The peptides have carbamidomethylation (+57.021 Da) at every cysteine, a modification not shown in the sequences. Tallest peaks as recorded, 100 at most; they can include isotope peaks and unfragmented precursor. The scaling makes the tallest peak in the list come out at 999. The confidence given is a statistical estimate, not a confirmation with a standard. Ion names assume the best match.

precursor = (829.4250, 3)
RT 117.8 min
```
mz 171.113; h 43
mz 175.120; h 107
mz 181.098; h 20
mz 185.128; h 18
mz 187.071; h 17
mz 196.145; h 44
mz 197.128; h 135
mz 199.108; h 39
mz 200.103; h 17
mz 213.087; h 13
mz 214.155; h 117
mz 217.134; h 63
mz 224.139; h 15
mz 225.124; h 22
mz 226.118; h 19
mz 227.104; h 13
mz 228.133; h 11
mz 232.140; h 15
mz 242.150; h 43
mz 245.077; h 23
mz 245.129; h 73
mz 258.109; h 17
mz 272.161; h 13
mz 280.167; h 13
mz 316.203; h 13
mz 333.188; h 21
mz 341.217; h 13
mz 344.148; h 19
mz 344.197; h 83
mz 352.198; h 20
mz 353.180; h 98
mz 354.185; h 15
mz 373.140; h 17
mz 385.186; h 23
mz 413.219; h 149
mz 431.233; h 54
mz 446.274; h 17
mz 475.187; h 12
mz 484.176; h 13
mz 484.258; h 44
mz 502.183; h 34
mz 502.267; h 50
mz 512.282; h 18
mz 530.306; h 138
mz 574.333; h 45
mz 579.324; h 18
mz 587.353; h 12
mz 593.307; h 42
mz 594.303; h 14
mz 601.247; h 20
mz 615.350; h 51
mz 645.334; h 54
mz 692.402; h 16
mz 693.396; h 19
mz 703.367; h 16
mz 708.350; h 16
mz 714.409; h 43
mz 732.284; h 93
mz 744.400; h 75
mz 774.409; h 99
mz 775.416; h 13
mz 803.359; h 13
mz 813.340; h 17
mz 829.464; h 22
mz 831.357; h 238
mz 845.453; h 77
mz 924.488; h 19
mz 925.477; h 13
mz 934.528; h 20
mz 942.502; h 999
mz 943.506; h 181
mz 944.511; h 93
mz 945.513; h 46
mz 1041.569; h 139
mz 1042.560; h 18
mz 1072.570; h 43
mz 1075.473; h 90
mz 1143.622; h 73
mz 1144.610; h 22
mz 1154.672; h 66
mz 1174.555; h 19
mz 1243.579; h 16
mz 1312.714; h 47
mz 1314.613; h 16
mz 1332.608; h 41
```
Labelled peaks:
942.502,y9
831.357,b8
943.506,y9 13C
1041.569,y10
530.306,y5
197.128,VP internal
175.120,y1
732.284,b7
944.511,y9 13C2
1075.473,b10
344.197,VPF internal
845.453,y8
744.400,y7
245.129,PF internal
1154.672,y11
217.134,PF-CO internal
645.334,y6
431.233,y4
615.350,PFVSAI internal
502.267,PFVSA internal
1312.714,y13
945.513,y9 13C3
171.113,PT-CO internal
1332.608,b13
199.108,PT internal
502.183,b5
245.077,ED internal
601.247,b6
934.528,y18-H2O^2
181.098,PT-H2O internal
1174.555,b11
344.148,DEV internal
924.488,y9-H2O
512.282,y10-H2O^2
185.128,AI internal
258.109,b3
813.340,b8-H2O
373.140,b4
200.103,QA internal
187.071,GE internal
1243.579,b12-H2O
1314.613,b13-H2O
232.140,y2
484.176,b5-H2O
272.161,SAI internal
925.477,y9-NH3
803.359,a8
475.187,DEVM internal
228.133,VQ internal
Match: AGEDEVMVPFVSAIVPTVDVQAGR
Probability correct: 99%
Elemental formula: C109H176N28O36S | Backbone bonds with an ion: 18 of 23 | Neutral mass: 2485.253 Da | Residues the ladder does not order: A1-E3, P9-F10, S12-A13, Q21-A22

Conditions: The sample was prepared from Microbacterium sp. Recorded for this sample: strain: HG3. The proteins were cleaved with trypsin. Acquired on Q Exactive HF.